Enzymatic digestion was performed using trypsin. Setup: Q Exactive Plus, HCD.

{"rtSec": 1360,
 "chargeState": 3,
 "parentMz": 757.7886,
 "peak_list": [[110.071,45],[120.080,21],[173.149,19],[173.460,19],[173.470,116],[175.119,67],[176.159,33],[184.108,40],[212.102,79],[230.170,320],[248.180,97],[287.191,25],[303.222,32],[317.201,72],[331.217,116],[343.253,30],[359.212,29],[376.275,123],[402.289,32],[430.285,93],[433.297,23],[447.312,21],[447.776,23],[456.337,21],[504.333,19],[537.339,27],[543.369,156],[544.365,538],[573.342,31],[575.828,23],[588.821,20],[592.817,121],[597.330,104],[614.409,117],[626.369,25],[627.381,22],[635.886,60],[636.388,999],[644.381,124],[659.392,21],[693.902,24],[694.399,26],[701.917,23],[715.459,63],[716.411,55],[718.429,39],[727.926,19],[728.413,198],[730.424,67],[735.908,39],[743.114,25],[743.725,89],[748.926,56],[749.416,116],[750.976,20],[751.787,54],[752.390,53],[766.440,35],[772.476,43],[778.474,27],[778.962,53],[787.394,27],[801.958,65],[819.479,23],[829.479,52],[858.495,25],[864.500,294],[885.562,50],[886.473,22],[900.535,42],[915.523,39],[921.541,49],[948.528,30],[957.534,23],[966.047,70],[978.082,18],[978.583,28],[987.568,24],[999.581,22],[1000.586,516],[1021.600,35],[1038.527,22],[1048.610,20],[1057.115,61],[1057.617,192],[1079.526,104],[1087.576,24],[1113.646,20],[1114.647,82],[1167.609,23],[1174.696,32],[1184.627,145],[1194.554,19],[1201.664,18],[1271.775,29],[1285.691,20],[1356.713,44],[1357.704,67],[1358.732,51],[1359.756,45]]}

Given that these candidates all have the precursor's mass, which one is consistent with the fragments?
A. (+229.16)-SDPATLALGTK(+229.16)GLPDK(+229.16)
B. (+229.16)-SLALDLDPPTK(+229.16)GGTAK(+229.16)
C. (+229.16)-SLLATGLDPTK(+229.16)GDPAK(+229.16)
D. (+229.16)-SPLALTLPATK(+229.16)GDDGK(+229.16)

C
Counting the matched b and y ions gives 4 for A, 10 for B, 23 for C and 6 for D.

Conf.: firm, 99%
Ions assigned: 230.17 whole tag, 317.20 b(1), 376.28 y(1), 402.29 a(2), 430.29 b(2), 447.31 y(2), 537.34 y(6)^2+, 543.37 b(3), 544.37 y(3), 614.41 b(4), 627.38 y(8)-H2O^2+, 636.39 y(8)^2+, 659.39 y(4), 693.90 y(9)^2+, 694.40 y(9)^2+ isotope, 715.46 b(5), 716.41 y(5), 728.41 internal-PTK(+229.16)GD, 751.79 precursor-H2O^3+, 772.48 b(6), 778.47 b(11)^2+, 778.96 y(11)^2+, 829.48 y(12)^2+, 864.50 b(13)^2+, 885.56 b(7), 921.54 y(14)^2+, 978.08 y(15)^2+, 978.58 y(15)^2+ isotope, 1000.59 b(8), 1271.78 y(8)